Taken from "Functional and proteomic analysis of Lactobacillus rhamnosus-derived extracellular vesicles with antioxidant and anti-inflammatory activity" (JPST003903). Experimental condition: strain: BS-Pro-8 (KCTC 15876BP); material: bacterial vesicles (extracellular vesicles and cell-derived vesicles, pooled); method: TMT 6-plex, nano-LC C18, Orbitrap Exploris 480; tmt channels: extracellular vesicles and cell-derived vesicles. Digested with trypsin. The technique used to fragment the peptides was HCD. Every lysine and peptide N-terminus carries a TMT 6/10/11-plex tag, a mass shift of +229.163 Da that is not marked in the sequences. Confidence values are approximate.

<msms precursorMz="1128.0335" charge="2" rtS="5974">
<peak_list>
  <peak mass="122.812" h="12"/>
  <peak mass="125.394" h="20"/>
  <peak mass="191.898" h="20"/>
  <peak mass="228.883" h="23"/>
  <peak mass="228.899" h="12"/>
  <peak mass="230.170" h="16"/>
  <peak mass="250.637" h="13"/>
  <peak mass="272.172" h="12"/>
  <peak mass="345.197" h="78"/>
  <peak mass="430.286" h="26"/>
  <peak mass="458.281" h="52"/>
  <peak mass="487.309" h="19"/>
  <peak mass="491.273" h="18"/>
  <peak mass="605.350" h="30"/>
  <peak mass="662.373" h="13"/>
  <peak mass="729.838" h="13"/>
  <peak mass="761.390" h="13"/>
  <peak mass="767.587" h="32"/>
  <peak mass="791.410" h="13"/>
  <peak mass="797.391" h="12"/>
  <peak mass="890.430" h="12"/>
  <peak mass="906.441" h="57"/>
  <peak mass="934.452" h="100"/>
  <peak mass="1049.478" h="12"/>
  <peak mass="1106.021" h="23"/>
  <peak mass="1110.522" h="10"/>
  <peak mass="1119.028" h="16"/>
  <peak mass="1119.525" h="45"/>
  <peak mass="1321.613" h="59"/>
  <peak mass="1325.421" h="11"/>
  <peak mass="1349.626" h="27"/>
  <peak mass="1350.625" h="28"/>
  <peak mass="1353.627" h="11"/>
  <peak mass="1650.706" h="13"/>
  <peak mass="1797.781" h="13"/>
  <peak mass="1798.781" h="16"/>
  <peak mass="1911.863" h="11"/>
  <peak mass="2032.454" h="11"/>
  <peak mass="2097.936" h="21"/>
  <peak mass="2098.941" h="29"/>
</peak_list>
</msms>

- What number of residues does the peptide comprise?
  Residue count: 17.

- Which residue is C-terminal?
  Arginine (R)

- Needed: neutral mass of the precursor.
  With 1.00728 as the proton mass, (m/z − 1.00728) × 2 = 2254.052 Da.

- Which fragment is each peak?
  272.172: y2
797.391: y6
934.452: y7
1049.478: y8
1349.626: y11
1650.706: y14
1797.781: y15
345.197: b1
458.281: b2
605.350: b3
662.373: b4
791.410: b5
906.441: b6
1321.613: b10
729.838: b11 2+
430.286: a2
1119.028: precursor-H2O 2+
1119.525: precursor-NH3 2+
230.170: whole tag
1350.625: y11 iso1
1798.781: y15 iso1

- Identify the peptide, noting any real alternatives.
  DIFGEDTQADHFYNTPR 99%

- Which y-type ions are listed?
  y2, y6, y7, y8, y11, y14 and y15.

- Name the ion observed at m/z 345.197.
  The signal at m/z 345.197 corresponds to b1, namely the first residue (D), charge 1+.

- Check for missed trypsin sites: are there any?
  None present.